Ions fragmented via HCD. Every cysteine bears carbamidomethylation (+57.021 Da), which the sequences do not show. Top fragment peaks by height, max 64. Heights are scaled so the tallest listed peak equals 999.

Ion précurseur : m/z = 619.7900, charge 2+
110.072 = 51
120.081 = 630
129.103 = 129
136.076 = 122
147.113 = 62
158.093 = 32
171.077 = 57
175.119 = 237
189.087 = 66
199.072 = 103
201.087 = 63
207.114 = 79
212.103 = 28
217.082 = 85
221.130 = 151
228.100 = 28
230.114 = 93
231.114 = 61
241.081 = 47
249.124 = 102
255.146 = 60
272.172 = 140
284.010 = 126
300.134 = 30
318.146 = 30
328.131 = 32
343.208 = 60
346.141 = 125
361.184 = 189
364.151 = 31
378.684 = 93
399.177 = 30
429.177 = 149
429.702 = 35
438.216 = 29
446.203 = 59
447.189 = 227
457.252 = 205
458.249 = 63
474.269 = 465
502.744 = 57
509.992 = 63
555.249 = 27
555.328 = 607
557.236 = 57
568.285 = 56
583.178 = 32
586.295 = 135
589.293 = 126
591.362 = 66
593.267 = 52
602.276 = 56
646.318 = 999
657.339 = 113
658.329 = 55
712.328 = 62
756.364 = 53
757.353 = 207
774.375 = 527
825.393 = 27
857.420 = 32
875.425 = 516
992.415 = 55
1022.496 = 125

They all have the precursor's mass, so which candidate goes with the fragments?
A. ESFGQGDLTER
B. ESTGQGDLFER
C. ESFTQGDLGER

Choice C (ESFTQGDLGER).

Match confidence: 0.99
Identified fragments: y6 (646.318) | immonium F (120.081) | y7 (774.375) | y8 (875.425) | y4 (474.269) | y1 (175.119) | b4-H2O (447.189) | y7-NH3 (757.353) | y3 (361.184) | FT-CO internal (221.130) | y5 (589.293) | y9 (1022.496) | b3-H2O (346.141) | b2-H2O (199.072) | FT internal (249.124) | TQ internal (230.114) | y7-H2O^2+ (378.684) | b2 (217.082) | a2 (189.087) | FT-H2O internal (231.114) | y9-H2O^2+ (502.744) | y7-H2O (756.364) | y8-NH3^2+ (429.702) | y8-H2O (857.420) | y1-NH3 (158.093) | b3 (364.151) | y8^2+ (438.216) | TQ-H2O internal (212.103)